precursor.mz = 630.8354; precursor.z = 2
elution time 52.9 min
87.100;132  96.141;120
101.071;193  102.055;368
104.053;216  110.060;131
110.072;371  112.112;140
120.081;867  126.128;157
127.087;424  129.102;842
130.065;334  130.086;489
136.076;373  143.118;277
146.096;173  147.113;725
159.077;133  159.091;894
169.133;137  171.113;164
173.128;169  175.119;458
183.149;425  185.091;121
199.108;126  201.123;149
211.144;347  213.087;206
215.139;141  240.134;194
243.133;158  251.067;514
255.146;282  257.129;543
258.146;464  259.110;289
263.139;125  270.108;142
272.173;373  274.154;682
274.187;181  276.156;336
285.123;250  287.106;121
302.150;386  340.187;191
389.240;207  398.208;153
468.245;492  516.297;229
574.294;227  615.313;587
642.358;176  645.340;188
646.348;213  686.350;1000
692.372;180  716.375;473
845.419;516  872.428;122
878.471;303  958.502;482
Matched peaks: immonium Q = 101.071, immonium E = 102.055, a1 = 112.112, immonium F = 120.081, y1-H2O = 129.102, y1-NH3 = 130.086, y1 = 147.113, immonium W = 159.091, a2 = 183.149, b2 = 211.144, y2-H2O = 258.146, y2 = 276.156, b3 = 340.187, y3 = 389.240, b4 = 468.245, b5 = 615.313, b6 = 686.350, b7 = 872.428
Candidate: [Delta:H(2)C(2)]-IAEQFAWLEK 90%
Monoisotopic mass: 1259.6550 Da
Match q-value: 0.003
Neutral mass: 1259.656 Da

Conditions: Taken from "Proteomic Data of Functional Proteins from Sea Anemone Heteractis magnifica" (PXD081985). Recorded for this sample: organism: Heteractis magnifica; material: tentacle tissue. Digestion: trypsin. Note that the data were acquired on Q Exactive with HCD fragmentation.